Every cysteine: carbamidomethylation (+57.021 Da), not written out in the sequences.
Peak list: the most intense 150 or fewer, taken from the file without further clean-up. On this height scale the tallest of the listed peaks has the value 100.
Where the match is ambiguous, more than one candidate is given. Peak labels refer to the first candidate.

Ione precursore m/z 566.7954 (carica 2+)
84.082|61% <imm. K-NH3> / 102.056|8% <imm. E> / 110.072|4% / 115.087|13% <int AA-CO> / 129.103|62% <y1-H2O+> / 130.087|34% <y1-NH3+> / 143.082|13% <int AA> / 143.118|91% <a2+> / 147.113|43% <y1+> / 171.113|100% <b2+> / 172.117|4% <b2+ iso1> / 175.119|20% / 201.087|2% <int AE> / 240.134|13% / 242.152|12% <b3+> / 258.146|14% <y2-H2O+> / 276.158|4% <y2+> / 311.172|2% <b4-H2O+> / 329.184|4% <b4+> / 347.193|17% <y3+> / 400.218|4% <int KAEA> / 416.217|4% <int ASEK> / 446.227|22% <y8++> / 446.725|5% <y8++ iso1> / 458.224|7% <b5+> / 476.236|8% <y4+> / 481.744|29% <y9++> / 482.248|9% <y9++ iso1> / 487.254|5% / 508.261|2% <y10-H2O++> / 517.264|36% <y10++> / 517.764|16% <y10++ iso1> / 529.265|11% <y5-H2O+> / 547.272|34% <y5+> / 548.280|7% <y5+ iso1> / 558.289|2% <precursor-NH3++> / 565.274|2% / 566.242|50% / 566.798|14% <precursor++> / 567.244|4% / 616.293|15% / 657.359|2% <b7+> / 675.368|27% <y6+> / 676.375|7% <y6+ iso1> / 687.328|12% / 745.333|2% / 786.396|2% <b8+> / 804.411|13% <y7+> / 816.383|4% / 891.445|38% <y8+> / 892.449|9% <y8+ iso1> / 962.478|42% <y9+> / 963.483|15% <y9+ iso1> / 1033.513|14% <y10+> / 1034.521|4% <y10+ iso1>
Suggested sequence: VAASEKAEAEK 99%
Elemental formula: C47H81N13O19; Calculated monoisotopic mass: 1131.5772 Da; Mass error: -0.8 ppm; Share of listed intensity explained: 87%; Bond coverage: 10 of 10; Source protein: Hypersensitive-induced response protein 3 (HIR3, Q9SRH6); Protein positions: 172-182; Protein's organism: Arabidopsis thaliana; Measured neutral mass: 1131.576 Da; Residues whose order the peaks leave open: none

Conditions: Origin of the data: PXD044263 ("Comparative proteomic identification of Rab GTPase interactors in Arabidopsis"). Sample organism: Arabidopsis thaliana. Liquid-grown seedling roots treated with NAA; DTSSP crosslinking, microsome solubilisation in CHAPS, anti-GFP magnetic bead co-IP; short SDS-PAGE, in-gel trypsin digestion; C18 nanoLC 60 min gradient, Q Exactive HF, top-12 HCD. The sample: strain: Col-0; material: roots; treatment: naphthyl acetic acid; dose: 5 µM; time: 3 days after treatment (17 days growth); medium: 0.3x Murashige and Skoog, 1% sucrose, liquid; extract: anti-GFP co-immunoprecipitation of crosslinked microsomes. The digestion used trypsin.